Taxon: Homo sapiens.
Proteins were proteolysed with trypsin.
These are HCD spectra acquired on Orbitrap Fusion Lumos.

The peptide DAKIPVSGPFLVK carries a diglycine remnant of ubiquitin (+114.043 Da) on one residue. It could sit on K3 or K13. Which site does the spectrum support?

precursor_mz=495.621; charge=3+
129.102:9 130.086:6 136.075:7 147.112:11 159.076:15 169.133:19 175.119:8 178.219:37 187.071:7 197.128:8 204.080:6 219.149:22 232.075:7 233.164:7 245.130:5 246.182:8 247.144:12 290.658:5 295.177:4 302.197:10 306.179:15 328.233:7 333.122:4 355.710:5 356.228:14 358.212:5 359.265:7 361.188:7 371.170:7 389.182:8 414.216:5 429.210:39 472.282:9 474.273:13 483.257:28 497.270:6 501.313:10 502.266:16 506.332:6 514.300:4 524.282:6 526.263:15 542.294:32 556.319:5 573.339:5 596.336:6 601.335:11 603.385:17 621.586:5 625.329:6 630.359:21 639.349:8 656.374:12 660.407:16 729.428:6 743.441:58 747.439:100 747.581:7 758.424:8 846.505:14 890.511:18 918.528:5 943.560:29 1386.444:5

Site assignment: K3 (DAK(gg)IPVSGPFLVK). The fragment evidence, b_3 at 429.210, b_4 at 542.294 and y_7 at 747.439, agrees with K3 but not with K13.

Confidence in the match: 99%
What each peak is: 129.102 -> y_1-H2O | 130.086 -> y_1-NH3 | 147.112 -> y_1 | 159.076 -> a_2 | 169.133 -> PV-CO internal | 187.071 -> b_2 | 197.128 -> PV internal | 245.130 -> PF internal | 246.182 -> y_2 | 302.197 -> y_5++ | 328.233 -> K(gg)I-CO internal | 356.228 -> K(gg)I internal | 358.212 -> PFL internal | 359.265 -> y_3 | 389.182 -> SGPF internal | 429.210 -> b_3 | 472.282 -> y_9++ | 506.332 -> y_4 | 514.300 -> a_4 | 524.282 -> b_4-H2O | 542.294 -> b_4 | 603.385 -> y_5 | 639.349 -> b_5 | 660.407 -> y_6 | 729.428 -> y_7-H2O | 747.439 -> y_7 | 846.505 -> y_8 | 943.560 -> y_9
Probably co-isolated: VFLENVIR/2 at m/z 495.29, with 175.119 -> y_1 | 247.144 -> b_2 | 501.313 -> y_4 | 630.359 -> y_5 | 743.441 -> y_6 | 890.511 -> y_7